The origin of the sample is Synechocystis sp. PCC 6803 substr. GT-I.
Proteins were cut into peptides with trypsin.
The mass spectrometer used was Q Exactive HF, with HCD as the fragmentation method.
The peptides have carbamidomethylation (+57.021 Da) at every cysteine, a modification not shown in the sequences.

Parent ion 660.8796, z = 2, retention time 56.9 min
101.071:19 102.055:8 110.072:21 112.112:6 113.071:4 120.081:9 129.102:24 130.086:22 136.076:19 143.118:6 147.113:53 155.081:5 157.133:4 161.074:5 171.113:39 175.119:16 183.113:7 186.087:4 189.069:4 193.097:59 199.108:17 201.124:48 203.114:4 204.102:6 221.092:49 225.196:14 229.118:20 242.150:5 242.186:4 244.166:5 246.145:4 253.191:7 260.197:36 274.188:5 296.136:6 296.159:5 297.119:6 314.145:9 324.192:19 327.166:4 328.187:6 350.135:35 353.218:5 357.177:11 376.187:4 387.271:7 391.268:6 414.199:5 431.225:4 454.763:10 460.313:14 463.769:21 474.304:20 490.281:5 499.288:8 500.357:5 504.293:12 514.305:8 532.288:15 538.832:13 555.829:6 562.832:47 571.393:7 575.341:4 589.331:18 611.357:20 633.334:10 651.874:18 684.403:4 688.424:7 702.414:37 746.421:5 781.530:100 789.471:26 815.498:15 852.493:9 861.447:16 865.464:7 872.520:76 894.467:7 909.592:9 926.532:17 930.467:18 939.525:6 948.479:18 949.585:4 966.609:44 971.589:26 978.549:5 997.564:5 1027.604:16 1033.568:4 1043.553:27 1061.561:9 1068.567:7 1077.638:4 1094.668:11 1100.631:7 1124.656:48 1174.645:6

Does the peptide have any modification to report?
Yes, report cyclisation to pyroglutamate on the N-terminus.

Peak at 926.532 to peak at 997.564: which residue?
A difference of 71.032 is observed; it matches alanine (A), residue mass 71.037.

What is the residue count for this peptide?
12 amino acid residues.

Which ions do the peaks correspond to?
147.11: y1 +K, 260.20: y2 +I, 460.31: y4 +SI, 575.34: y5 +D, 688.42: y6 +L, 789.47: y7 +T, 926.53: y8 +H, 463.77: y8^2, 997.56: y9 +A, 499.29: y9^2, 555.83: y10^2 +L, 324.19: b3 +(-17.03)-QVL, 532.29: b5 +AH, 633.33: b6 +T, 746.42: b7 +L, 861.45: b8 +D, 431.23: b8^2, 948.48: b9 +S, 1061.56: b10 +I, 1174.65: b11 +I, 129.10: y1-H2O, 130.09: y1-NH3, 242.19: y2-H2O, 454.76: y8-H2O^2, 490.28: y9-H2O^2, 193.10: b2-H2O, 930.47: b9-H2O, 1043.55: b10-H2O, 183.11: a2, 504.29: a5, 1033.57: a10, 651.87: p-H2O^2, 101.07: immonium Q, 110.07: immonium H

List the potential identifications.
(-17.03)-QVLAHTLDSIIK
ID confidence: secure, 99%